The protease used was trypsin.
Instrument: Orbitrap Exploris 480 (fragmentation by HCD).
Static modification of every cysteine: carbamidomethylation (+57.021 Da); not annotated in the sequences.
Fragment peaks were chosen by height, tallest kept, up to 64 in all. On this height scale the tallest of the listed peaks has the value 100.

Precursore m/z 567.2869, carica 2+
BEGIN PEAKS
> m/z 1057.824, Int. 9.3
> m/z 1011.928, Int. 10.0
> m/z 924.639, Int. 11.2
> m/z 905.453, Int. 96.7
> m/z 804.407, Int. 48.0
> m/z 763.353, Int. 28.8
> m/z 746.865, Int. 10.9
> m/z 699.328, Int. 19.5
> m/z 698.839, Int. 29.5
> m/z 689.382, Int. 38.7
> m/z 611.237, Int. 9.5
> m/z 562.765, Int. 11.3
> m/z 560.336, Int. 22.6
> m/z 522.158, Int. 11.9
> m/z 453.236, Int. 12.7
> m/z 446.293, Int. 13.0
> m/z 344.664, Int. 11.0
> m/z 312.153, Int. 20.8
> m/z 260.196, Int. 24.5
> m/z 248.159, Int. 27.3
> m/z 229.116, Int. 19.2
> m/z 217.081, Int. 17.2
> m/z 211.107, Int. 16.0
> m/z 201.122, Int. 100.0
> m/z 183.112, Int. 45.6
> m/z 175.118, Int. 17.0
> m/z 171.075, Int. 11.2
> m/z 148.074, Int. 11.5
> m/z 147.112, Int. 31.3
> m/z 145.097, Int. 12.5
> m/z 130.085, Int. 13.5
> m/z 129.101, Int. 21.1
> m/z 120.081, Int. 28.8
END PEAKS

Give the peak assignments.
- y1, 147.112
- y2, 260.196
- y4, 446.293
- y5, 560.336
- y6, 689.382
- y7, 804.407
- y8, 905.453
- y8++, 453.236
- b2, 229.116
- y1-H2O, 129.101
- y1-NH3, 130.085
- b2-H2O, 211.107
- b3-H2O, 312.153
- a2, 201.122
- int. TD, 217.081

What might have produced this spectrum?
EVTDENSVLK
Probability correct: 99%

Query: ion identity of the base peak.
Peak at m/z 201.122, assigned a2: the first 2 residues (EV), charge 1+, minus CO.

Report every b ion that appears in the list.
b2.

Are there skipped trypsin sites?
Zero.

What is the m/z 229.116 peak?
m/z 229.116 is identified as b2, representing the first 2 residues (EV), charge 1+.